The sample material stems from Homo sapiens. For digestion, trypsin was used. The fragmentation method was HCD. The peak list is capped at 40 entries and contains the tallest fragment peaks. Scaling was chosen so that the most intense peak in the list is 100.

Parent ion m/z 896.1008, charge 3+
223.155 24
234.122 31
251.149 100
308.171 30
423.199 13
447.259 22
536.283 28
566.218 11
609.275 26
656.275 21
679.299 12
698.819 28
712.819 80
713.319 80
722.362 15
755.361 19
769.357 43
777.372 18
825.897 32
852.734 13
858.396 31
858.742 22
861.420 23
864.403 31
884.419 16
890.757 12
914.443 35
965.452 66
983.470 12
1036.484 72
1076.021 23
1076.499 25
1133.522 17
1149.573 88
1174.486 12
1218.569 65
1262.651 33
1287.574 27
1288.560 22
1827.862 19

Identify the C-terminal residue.
K, lysine.

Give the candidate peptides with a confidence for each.
1) IHGLDWHPDSEHILATSSQDNSVK: very strong, 99%

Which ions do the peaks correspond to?
447.259 -> y4, 777.372 -> y7, 864.403 -> y8, 965.452 -> y9, 1036.484 -> y10, 1149.573 -> y11, 1262.651 -> y12, 1827.862 -> y17, 914.443 -> y17++, 1076.021 -> y19++, 1133.522 -> y20++, 1218.569 -> y22++, 251.149 -> b2, 308.171 -> b3, 536.283 -> b5, 722.362 -> b6, 1287.574 -> b11, 712.819 -> b12++, 769.357 -> b13++, 825.897 -> b14++, 861.420 -> b15++, 223.155 -> a2, 423.199 -> HGLD internal, 566.218 -> PDSEH internal, 679.299 -> PDSEHI internal, 713.319 -> b12++ isotope

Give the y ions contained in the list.
y4, y7, y8, y9, y10, y11, y12, y17, y19, y20 and y22.

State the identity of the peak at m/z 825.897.
The signal at m/z 825.897 is annotated b14++: the first 14 residues (IHGLDWHPDSEHIL), charge 2+.

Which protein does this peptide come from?
GATOR2 complex protein WDR59 (WDR59, Q6PJI9), residues 194 to 217.

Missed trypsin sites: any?
No.